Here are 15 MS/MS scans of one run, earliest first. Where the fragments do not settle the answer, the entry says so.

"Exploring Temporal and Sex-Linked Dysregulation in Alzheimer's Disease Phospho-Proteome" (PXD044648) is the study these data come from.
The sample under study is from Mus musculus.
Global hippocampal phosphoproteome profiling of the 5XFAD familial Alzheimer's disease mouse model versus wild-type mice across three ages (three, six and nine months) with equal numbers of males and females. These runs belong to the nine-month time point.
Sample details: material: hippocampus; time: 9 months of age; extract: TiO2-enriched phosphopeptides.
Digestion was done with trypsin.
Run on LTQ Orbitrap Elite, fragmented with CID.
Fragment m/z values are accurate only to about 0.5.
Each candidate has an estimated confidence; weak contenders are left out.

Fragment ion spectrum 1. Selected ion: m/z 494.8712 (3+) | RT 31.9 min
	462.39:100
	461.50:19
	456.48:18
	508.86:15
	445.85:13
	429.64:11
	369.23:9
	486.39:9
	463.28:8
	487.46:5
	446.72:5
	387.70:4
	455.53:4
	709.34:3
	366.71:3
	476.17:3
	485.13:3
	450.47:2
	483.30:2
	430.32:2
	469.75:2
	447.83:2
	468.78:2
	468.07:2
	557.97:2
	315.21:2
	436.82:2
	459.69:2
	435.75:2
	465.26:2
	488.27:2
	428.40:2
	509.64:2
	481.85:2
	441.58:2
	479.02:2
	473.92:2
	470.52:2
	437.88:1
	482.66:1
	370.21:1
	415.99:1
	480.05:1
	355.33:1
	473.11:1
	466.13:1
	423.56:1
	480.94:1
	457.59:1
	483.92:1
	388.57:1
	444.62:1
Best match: RRS[+79.9663]GGDT[+79.9663]HSPPR (prob. 40%); else RRS[+79.9663]GGDTHS[+79.9663]PPR (prob. 35%); else RRSGGDT[+79.9663]HS[+79.9663]PPR (prob. 15%)
These differ only in where the modification sits.
Protein: SLIT-ROBO Rho GTPase-activating protein 3 (Srgap3, Q812A2)
Peak labels (top candidate): {"y3+": 369.23, "y3+ M+1": 370.21, "y6++": 387.70, "y4+": 456.48, "y4+ M+1": 457.59, "prec-H3PO4+++": 462.39, "b9-H3PO4++": 508.86, "b6+": 709.34}

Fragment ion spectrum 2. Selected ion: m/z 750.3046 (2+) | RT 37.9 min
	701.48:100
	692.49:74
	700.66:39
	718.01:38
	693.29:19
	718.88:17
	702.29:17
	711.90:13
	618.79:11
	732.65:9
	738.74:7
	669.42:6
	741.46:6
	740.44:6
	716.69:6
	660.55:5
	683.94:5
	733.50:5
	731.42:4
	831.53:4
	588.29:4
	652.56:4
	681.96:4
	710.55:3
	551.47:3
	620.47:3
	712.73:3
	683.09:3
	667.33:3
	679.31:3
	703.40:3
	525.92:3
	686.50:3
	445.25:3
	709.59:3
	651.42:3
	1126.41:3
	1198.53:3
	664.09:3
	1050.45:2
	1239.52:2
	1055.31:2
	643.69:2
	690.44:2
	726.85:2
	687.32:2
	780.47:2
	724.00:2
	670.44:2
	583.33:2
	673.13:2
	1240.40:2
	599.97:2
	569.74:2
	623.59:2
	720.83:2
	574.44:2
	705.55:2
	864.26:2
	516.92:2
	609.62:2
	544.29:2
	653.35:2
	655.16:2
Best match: HM[+15.9949]QMS[+79.9663]SQEALNK (prob. 35%); else HMQM[+15.9949]SS[+79.9663]QEALNK (prob. 35%); else HM[+15.9949]QMSS[+79.9663]QEALNK (prob. 25%)
These differ only in where the modification sits.
Protein: Voltage-dependent R-type calcium channel subunit alpha-1E (Cacna1e, Q61290)
Peak labels (top candidate): {"y4+": 445.25, "y11++": 681.96, "prec-H3PO4++": 701.48, "prec-H2O++": 741.46, "b8+": 1055.31, "b9+": 1126.41, "y10-NH3+": 1198.53, "b10+": 1239.52, "b10+ M+1": 1240.40}

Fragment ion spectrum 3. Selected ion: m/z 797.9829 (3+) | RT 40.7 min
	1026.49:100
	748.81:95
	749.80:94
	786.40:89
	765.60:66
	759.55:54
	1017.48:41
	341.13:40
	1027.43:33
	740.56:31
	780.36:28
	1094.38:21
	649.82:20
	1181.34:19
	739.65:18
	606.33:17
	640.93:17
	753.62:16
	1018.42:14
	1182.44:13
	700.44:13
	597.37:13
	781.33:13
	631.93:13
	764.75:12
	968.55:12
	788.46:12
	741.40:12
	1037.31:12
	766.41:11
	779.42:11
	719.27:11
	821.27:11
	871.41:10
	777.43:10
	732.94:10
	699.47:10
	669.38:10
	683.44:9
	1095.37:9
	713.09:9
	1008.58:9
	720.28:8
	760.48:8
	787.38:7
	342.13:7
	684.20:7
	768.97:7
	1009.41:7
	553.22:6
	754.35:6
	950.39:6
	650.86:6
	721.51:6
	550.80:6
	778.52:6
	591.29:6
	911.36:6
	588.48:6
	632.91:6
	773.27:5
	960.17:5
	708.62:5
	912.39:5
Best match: TGSEHNGPMDGQSGSETS[+79.9663]PDPPK (prob. 95%)
Protein: Heat shock 70 kDa protein 4L (Hspa4l, P48722)
Order not fixed by the main ion series: T1-P8, D10-Q12, T17-S18, P19-D20, P21-K23
Peak labels: {"y3+": 341.13, "y5+": 553.22, "y11++": 591.29, "b12-H2O++": 597.37, "b12++ or y12-H3PO4++": 606.33, "b13-H2O++ or y19-H3PO4+++": 640.93, "b13++": 649.82, "b14-H2O++": 669.38, "prec-H3PO4+++": 765.60, "b16-H2O++": 777.43, "b8+": 780.36, "b8+ M+1": 781.33, "b16++": 786.40, "y7+": 821.27, "b18-H3PO4++": 871.41, "b9+": 911.36, "y8+": 950.39, "b20-H2O++": 1017.48, "b20++ or b10+": 1026.49, "y9+": 1037.31, "y10+": 1094.38, "y10+ M+1": 1095.37, "y11+": 1181.34, "y11+ M+1": 1182.44}

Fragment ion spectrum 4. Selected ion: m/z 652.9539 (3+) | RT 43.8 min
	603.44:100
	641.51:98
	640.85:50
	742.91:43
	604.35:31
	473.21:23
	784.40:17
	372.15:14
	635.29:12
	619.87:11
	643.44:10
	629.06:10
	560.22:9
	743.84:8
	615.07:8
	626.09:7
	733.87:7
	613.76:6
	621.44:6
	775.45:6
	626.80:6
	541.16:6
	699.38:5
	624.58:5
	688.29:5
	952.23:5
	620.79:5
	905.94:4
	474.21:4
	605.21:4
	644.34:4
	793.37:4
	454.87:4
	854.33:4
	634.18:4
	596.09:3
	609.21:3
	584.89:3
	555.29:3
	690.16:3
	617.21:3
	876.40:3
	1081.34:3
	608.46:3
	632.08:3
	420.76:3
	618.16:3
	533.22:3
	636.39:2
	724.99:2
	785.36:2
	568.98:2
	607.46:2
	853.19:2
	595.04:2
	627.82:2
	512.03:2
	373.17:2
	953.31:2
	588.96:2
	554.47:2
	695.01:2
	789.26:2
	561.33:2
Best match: AES[+79.9663]PETSAVESTQSTPQK (prob. 80%); else AESPETS[+79.9663]AVESTQSTPQK (prob. 5%)
These differ only in where the modification sits.
Protein: Sister chromatid cohesion protein PDS5 homolog B (Pds5b, Q4VA53)
Peak labels (top candidate): {"y3+": 372.15, "y3+ M+1": 373.17, "y4+": 473.21, "y4+ M+1": 474.21, "y5+": 560.22, "y5+ M+1": 561.33, "b12++": 635.29, "y6+": 688.29, "b14++": 742.91, "b15-H2O++": 784.40, "y7+": 789.26, "b8+": 853.19, "b9-H3PO4+": 854.33, "y8+": 876.40, "b9+": 952.23, "b9+ M+1": 953.31, "b10+": 1081.34}

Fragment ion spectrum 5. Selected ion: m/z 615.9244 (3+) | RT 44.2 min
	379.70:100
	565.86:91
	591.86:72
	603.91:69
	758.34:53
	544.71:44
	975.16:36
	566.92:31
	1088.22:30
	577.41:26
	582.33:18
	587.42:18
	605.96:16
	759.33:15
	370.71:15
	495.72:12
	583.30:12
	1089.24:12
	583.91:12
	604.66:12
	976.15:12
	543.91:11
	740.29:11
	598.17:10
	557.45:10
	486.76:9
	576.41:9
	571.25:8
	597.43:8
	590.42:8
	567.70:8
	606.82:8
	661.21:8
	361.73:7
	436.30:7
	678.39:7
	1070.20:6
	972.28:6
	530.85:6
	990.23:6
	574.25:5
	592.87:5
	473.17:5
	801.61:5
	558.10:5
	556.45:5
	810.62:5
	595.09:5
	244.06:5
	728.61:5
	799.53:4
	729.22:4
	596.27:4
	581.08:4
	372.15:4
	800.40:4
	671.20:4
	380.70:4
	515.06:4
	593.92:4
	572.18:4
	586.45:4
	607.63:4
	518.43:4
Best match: T[+79.9663]QSSSC[+57.0215]EDLPSTTQPK (prob. 35%); else TQS[+79.9663]SSC[+57.0215]EDLPSTTQPK (prob. 25%); else TQSS[+79.9663]SC[+57.0215]EDLPSTTQPK (prob. 25%); else TQSSS[+79.9663]C[+57.0215]EDLPSTTQPK (prob. 10%)
These differ only in where the modification sits.
Protein: Isoform 3 of Peripheral plasma membrane protein CASK (Cask, O70589-3)
Peak labels (top candidate): {"y2+": 244.06, "y3+": 372.15, "y7++": 379.70, "y8++": 436.30, "b9-H3PO4++": 495.72, "b9++": 544.71, "y10++": 558.10, "b5+": 571.25, "b5+ M+1": 572.18, "y5+": 574.25, "y6+": 661.21, "y7-H2O+": 740.29, "y7+": 758.34, "y7+ M+1": 759.33, "b8+": 975.16, "b8+ M+1": 976.15, "b9-H3PO4+": 990.23, "b9+": 1088.22, "b9+ M+1": 1089.24}

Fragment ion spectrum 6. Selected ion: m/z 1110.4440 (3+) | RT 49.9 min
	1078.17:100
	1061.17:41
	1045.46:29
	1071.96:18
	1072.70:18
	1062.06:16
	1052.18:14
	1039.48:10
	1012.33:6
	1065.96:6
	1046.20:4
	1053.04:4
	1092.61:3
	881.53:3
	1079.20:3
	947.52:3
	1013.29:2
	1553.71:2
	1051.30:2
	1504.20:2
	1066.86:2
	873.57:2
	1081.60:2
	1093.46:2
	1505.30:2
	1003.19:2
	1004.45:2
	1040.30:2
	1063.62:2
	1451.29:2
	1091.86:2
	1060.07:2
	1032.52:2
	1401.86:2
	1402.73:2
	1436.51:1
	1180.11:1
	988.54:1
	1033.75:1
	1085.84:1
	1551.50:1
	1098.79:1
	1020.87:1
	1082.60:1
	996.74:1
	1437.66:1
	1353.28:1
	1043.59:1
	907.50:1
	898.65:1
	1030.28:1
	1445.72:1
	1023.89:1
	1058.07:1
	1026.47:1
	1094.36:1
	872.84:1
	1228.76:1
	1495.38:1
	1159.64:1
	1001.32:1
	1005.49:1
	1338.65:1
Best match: HSS[+79.9663]DVLKEESEDDQNHS[+79.9663]DEDNTEVSPVK (prob. 25%); else HSSDVLKEES[+79.9663]EDDQNHS[+79.9663]DEDNTEVSPVK (prob. 20%); else HS[+79.9663]SDVLKEESEDDQNHS[+79.9663]DEDNTEVSPVK (prob. 15%); else HSS[+79.9663]DVLKEESEDDQNHSDEDNTEVS[+79.9663]PVK (prob. 5%)
These differ only in where the modification sits.
Peak labels (top candidate): {"prec-H3PO4+++": 1078.17, "y26-H3PO4++": 1504.20}

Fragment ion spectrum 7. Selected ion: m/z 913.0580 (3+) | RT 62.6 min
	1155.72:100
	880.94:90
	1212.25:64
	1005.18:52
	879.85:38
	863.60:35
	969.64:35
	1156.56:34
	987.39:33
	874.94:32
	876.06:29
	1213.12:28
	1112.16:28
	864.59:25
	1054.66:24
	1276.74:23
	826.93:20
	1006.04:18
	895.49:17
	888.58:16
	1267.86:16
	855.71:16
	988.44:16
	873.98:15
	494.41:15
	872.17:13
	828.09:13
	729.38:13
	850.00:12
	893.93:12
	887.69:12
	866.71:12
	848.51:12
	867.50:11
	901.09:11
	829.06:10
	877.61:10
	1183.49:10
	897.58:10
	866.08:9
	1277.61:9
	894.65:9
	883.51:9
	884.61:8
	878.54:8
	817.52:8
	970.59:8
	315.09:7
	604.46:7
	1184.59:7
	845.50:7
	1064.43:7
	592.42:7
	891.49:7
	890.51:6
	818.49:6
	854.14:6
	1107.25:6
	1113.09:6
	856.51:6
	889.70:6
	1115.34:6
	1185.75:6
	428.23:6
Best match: DENERASLS[+79.9663]PMDEPVPDSESPVEK (prob. 40%); else DENERAS[+79.9663]LSPMDEPVPDSESPVEK (prob. 20%)
These differ only in where the modification sits.
Peak labels (top candidate): {"y9++": 494.41, "y11++": 592.42, "b14-H2O++": 817.52, "y23+++": 874.94, "y8+": 890.51, "y9+": 987.39, "y9+ M+1": 988.44, "b9-H2O+": 1064.43, "y11+": 1183.49, "y11+ M+1": 1184.59}

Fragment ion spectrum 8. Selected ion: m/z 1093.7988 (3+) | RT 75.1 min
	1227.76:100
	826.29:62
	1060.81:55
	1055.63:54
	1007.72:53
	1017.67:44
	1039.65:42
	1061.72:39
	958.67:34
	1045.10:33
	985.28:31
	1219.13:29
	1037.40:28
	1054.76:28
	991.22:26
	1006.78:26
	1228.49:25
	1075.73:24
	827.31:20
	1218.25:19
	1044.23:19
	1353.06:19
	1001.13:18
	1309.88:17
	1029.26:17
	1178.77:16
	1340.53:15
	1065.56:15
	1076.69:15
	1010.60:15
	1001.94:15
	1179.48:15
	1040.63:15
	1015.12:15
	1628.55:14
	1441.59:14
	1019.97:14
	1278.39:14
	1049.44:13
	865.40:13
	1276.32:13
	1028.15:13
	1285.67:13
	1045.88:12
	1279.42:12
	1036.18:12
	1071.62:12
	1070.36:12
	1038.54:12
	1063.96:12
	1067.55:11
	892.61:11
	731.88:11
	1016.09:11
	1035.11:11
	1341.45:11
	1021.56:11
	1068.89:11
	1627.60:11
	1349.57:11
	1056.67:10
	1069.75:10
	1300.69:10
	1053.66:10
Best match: VGVDPDQDPPPNNDS[+79.9663]FQVLQGDGMDSVGGSR (prob. 60%)
Peak labels: {"b8+": 826.29, "b8+ M+1": 827.31, "y9+": 865.40, "y11+": 1037.40, "y11+ M+1": 1038.54, "prec-H3PO4+++": 1060.81, "y22++": 1179.48, "y23++": 1227.76, "y13+": 1278.39, "y13+ M+1": 1279.42, "b15+": 1627.60}

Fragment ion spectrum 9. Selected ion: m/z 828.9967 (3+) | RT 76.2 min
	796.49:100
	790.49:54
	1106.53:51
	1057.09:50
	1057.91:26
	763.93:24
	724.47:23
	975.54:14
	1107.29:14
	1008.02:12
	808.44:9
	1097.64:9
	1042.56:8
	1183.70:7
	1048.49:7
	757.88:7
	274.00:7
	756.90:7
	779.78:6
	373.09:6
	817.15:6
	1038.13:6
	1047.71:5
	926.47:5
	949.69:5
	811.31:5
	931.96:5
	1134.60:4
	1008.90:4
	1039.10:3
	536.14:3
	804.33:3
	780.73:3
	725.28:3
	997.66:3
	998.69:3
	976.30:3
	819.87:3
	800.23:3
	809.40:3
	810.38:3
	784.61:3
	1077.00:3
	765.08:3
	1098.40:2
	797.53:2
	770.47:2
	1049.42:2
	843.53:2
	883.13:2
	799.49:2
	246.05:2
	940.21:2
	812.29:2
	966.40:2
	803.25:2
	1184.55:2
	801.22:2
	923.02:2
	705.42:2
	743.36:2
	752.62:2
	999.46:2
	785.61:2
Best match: SWVYSPLHYSARPAS[+79.9663]DGES[+79.9663]DT (prob. 75%); else SWVYSPLHYSARPAS[+79.9663]DGESDT[+79.9663] (prob. 10%)
These differ only in where the modification sits.
Protein: Phosphatidylinositol 4-phosphate 5-kinase type-1 gamma (Pip5k1c, O70161)
Peak labels (top candidate): {"a2+": 246.05, "b2+": 274.00, "b3+": 373.09, "b4+": 536.14, "b12++": 724.47, "b13-H2O++": 763.93, "prec-H3PO4+++": 796.49, "b14++": 808.44, "y17-H3PO4++": 926.47, "y16++": 931.96, "y9-H3PO4+": 940.21, "y17++": 975.54, "y18-H3PO4++": 1008.02, "y9+": 1038.13, "y9+ M+1": 1039.10, "b18++": 1042.56, "y18++": 1057.09, "b19-H3PO4++": 1077.00, "y19-H2O++ or y19-NH3++": 1097.64, "y19++": 1106.53, "b20-H3PO4++": 1134.60}

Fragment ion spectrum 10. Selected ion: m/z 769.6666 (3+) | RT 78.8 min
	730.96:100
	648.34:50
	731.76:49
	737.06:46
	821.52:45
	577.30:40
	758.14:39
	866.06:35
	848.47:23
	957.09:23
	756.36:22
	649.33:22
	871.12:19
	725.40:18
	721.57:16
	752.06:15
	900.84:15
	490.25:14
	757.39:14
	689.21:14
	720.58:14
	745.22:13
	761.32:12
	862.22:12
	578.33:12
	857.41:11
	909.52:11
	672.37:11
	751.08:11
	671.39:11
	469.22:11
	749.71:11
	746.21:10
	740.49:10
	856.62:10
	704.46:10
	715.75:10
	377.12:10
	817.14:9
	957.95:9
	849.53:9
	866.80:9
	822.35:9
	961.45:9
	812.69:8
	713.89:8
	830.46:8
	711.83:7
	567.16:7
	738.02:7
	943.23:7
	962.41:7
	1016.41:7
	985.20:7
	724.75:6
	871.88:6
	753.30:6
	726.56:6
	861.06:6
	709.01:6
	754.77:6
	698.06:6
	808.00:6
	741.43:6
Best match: GS[+79.9663]PTGSSPNNAS[+79.9663]ELSLASLTEK (prob. 35%); else GS[+79.9663]PTGSS[+79.9663]PNNASELSLASLTEK (prob. 25%); else GSPTGSS[+79.9663]PNNAS[+79.9663]ELSLASLTEK (prob. 10%); else GSPTGS[+79.9663]SPNNAS[+79.9663]ELSLASLTEK (prob. 5%)
These differ only in where the modification sits.
Peak labels (top candidate): {"y3+": 377.12, "b6-H3PO4+": 469.22, "y4+": 490.25, "b6+": 567.16, "y5+": 577.30, "y5+ M+1": 578.33, "y6+": 648.34, "y6+ M+1": 649.33, "b15-H3PO4++": 724.75, "prec-H3PO4+++": 737.06, "y7+": 761.32, "b16-H2O++": 821.52, "y8+": 848.47, "y8+ M+1": 849.53, "b17++": 866.06, "y16++": 871.12, "b18++": 909.52, "y9+": 961.45, "b20++": 1016.41}

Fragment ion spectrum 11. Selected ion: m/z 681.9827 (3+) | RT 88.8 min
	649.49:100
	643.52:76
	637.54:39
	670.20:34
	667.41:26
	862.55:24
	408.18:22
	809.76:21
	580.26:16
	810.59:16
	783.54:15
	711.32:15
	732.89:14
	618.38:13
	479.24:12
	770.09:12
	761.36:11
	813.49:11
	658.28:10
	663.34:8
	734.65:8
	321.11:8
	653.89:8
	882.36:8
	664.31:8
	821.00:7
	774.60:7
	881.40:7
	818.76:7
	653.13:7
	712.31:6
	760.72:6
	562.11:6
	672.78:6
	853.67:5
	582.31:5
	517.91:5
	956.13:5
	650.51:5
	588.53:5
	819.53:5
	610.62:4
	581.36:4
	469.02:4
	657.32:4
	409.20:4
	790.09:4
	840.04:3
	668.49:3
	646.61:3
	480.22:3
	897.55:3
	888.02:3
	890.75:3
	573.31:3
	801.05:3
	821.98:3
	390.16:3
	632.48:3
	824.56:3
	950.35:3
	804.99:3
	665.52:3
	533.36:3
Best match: SPPSGSQS[+79.9663]LLEGIMTASSSK (prob. 40%); else S[+79.9663]PPSGSQSLLEGIMTASSSK (prob. 30%); else SPPSGS[+79.9663]QSLLEGIMTASSSK (prob. 25%)
These differ only in where the modification sits.
Protein: 182 kDa tankyrase-1-binding protein (Tnks1bp1, P58871)
Peak labels (top candidate): {"y3+": 321.11, "y4-H2O+": 390.16, "y4+": 408.18, "y4+ M+1": 409.20, "y5+": 479.24, "y5+ M+1": 480.22, "y6+": 580.26, "y6+ M+1": 581.36, "b13-H3PO4++": 618.38, "prec-H3PO4+++": 649.49, "b13-H2O++": 658.28, "b13++": 667.41, "y7+": 711.32, "y7+ M+1": 712.31, "b14++": 732.89, "b15-H3PO4++": 734.65, "y15-H3PO4++": 761.36, "b16-H3PO4++": 770.09, "b15++": 783.54, "y15++ or b16-H2O++": 809.76, "b17-H3PO4++": 813.49, "b17++": 862.55}

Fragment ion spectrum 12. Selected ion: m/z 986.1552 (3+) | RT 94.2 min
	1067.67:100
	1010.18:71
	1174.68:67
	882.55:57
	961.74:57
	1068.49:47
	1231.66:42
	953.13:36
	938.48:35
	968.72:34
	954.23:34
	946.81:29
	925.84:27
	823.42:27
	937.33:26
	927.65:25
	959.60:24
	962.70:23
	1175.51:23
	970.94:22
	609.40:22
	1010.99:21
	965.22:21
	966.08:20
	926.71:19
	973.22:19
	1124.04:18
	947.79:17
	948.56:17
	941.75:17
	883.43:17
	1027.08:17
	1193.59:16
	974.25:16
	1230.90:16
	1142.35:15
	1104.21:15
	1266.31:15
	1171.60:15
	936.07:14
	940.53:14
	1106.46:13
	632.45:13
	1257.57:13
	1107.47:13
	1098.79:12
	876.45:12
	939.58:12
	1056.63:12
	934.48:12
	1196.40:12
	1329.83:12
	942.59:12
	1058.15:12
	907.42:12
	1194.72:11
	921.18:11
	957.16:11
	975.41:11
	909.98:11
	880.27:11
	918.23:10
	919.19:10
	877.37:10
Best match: ADLPVITIDPASPQS[+79.9663]PESVDLVNEELK (prob. 85%)
Protein: Sodium/hydrogen exchanger 1 (Slc9a1, Q61165)
Order not fixed by the main ion series: A1-I6, P13-V19, D20-V22, N23-K27
Peak labels: {"b6+": 609.40, "y5+": 632.45, "b8+": 823.42, "y15++": 882.55, "y16++": 925.84, "b9+": 938.48, "b9+ M+1": 939.58, "y8+": 959.60, "y17++": 961.74, "y18++": 1010.18, "y19++": 1067.67, "y20++": 1124.04, "y21++": 1174.68, "b12+": 1193.59, "b12+ M+1": 1194.72}

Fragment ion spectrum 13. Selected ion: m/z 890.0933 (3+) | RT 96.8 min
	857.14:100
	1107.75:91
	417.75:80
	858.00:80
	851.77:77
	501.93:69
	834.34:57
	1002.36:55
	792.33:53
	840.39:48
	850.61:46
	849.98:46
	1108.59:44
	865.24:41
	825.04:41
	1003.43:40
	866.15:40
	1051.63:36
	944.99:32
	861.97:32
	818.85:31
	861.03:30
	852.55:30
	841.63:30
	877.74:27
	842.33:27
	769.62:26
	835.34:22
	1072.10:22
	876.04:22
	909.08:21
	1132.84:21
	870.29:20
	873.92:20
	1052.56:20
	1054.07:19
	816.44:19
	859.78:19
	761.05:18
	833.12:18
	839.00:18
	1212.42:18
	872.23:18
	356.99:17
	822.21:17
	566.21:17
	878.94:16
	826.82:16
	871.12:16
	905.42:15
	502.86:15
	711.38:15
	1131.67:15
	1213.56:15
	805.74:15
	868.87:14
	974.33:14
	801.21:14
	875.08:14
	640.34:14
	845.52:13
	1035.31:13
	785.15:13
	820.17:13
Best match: SS[+79.9663]SLPGTAC[+57.0215]LEQLLEPAPPPAEPAR (prob. 35%); else S[+79.9663]SSLPGTAC[+57.0215]LEQLLEPAPPPAEPAR (prob. 30%); else SSS[+79.9663]LPGTAC[+57.0215]LEQLLEPAPPPAEPAR (prob. 20%); else SSSLPGT[+79.9663]AC[+57.0215]LEQLLEPAPPPAEPAR (prob. 5%)
These differ only in where the modification sits.
Protein: Multiple C2 and transmembrane domain-containing protein 1 (Mctp1, E9PV86)
Peak labels (top candidate): {"y8++": 417.75, "y10++": 501.93, "y6+": 640.34, "b14++": 769.62, "b15-H3PO4++": 785.15, "y8-H2O+": 816.44, "b15-H2O++": 825.04, "y8+": 834.34, "y8+ M+1": 835.34, "b17-H3PO4++": 868.87, "y9+": 905.42, "b17-H2O++": 909.08, "y10+": 1002.36, "y10+ M+1": 1003.43, "y21++": 1107.75, "y11+": 1131.67, "b23++": 1212.42}

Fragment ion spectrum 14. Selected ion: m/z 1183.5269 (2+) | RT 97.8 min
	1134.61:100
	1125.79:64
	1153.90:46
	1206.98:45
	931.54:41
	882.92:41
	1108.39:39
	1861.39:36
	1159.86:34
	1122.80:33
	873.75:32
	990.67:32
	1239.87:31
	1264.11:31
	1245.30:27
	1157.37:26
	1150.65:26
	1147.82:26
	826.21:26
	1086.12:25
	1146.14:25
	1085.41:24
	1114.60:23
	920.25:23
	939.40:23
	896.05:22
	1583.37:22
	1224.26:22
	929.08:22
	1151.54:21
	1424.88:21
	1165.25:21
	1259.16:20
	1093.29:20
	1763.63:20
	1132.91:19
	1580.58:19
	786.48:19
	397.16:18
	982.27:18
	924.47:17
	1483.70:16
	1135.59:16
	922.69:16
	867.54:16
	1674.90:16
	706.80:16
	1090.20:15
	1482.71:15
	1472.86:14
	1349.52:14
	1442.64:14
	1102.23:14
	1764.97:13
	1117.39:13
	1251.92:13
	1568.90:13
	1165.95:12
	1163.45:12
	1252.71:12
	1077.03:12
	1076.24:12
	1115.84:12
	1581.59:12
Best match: DEFLPALSLQSGALGGSS[+79.9663]ES[+79.9663]LK (prob. 30%); else DEFLPALSLQSGALGGS[+79.9663]SES[+79.9663]LK (prob. 30%); else DEFLPALSLQSGALGGS[+79.9663]S[+79.9663]ESLK (prob. 30%)
These differ only in where the modification sits.
Protein: Ankyrin-2 (Ank2, Q8C8R3)
Peak labels (top candidate): {"b7+": 786.48, "y8-H3PO4+": 826.21, "y17++": 882.92, "y8+": 924.47, "y18++": 931.54, "y9-H3PO4+": 939.40, "y21-H3PO4++": 1077.03, "y10+": 1108.39, "b10+": 1114.60, "y21++": 1125.79, "prec-H3PO4++": 1134.61, "y11+": 1165.25, "b14-H2O+": 1424.88, "b14+": 1442.64, "y15-H3PO4+ or b15-NH3+": 1482.71, "y15+": 1580.58, "y15+ M+1": 1581.59, "y17+": 1764.97}

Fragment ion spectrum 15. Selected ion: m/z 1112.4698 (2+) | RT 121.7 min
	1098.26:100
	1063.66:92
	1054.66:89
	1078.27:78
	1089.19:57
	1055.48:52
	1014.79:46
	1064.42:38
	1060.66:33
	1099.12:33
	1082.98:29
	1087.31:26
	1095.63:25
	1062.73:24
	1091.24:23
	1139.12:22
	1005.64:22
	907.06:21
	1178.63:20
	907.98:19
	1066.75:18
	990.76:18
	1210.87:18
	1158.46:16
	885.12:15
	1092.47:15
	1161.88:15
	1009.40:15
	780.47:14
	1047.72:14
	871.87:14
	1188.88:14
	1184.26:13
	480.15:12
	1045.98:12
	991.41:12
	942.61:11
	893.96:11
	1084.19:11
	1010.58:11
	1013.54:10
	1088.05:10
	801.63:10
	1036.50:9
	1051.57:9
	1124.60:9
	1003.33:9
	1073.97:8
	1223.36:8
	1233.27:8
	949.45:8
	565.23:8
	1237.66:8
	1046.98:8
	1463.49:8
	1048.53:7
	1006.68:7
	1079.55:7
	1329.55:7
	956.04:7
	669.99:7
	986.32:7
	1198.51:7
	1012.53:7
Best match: ELALS[+79.9663]S[+79.9663]PEDLTQDFEELK (prob. 90%)
Protein: Microtubule-associated protein 1A (Map1a, Q9QYR6)
Order not fixed by the main ion series: E1-A3, L4-S6, P7-E8, D9-L10, T11-Q12, D13-K18
Peak labels: {"y6+": 780.47, "y15-H3PO4++": 907.06, "y16-H3PO4++": 942.61, "y15++": 956.04, "y16++ or y8-H2O+": 991.41, "y8+": 1009.40, "y8+ M+1": 1010.58, "prec-H3PO4++": 1063.66, "b10-NH3+": 1198.51, "y10+": 1237.66, "y12+": 1463.49}